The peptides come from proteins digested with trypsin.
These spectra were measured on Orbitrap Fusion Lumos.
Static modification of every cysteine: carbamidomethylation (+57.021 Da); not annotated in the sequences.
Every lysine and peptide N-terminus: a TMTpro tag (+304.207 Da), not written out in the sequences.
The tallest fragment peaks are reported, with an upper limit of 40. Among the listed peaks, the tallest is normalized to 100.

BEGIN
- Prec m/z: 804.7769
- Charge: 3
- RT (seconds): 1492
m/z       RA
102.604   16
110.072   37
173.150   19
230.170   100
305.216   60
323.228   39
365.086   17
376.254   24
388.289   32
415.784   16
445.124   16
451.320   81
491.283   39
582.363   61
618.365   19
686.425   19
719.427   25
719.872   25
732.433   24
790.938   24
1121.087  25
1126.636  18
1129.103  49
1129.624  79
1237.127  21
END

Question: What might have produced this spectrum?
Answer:
* ADQLKDEGNNHMK: 99%

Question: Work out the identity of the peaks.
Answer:
imm(H) 110.072
tag ion 305.216
b1 376.254
y1 451.320
b2 491.283
y2 582.363
y3 719.427
b4 732.433

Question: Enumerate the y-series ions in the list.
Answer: y1, y2 and y3.

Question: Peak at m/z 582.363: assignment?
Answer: m/z 582.363 = y2; the last 2 residues (MK), charge 1+.

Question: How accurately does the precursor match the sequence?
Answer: The error is +1.7 ppm, given a calculated m/z of 804.7756.

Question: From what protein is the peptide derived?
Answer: Small glutamine-rich tetratricopeptide repeat-containing protein beta (Sgtb, Q8VD33), residues 85 to 97.